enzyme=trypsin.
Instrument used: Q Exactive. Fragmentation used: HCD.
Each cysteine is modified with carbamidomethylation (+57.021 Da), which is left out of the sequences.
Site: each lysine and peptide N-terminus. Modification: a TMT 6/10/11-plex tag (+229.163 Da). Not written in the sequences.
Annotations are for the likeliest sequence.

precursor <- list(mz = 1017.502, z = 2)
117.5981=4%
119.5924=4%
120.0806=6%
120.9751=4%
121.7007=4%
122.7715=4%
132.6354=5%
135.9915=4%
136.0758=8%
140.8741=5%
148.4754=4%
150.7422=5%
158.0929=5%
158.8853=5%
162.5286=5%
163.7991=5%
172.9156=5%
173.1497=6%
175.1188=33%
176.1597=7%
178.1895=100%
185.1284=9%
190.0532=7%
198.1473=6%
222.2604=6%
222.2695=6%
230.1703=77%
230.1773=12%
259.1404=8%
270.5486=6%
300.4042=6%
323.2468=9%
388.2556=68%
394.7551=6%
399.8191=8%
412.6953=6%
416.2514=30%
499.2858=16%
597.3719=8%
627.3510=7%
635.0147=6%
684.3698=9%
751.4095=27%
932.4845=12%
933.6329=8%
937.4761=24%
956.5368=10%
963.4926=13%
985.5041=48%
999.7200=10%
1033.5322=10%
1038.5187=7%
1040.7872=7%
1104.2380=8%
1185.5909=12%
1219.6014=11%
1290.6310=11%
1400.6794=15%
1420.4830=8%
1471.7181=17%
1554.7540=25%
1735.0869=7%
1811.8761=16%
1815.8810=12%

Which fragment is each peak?
120.0806 = F immonium, 136.0758 = Y immonium, 158.0929 = y1-17, 175.1188 = y1, 230.1703 = whole tag, 259.1404 = y2-17, 388.2556 = a1, 416.2514 = b1, 499.2858 = b2-64, 684.3698 = b5-64, 751.4095 = y6, 932.4845 = b7-64, 937.4761 = y8, 985.5041 = prec-64^2+, 1033.5322 = b8-64, 1038.5187 = y9, 1185.5909 = y10, 1219.6014 = b10-64, 1290.6310 = b11-64, 1400.6794 = y13, 1471.7181 = y14, 1554.7540 = y15-64

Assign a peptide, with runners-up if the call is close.
WM[Oxidation]AGGTFTGEALQYTR
Reliability: almost certain, 99%

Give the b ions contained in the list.
b1.

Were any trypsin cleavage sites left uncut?
None present.

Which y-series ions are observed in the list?
y1, y6, y8, y9, y10, y13 and y14.

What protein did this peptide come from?
Collagen alpha-1(VI) chain (COL6A1, P12109), residues 696 to 711.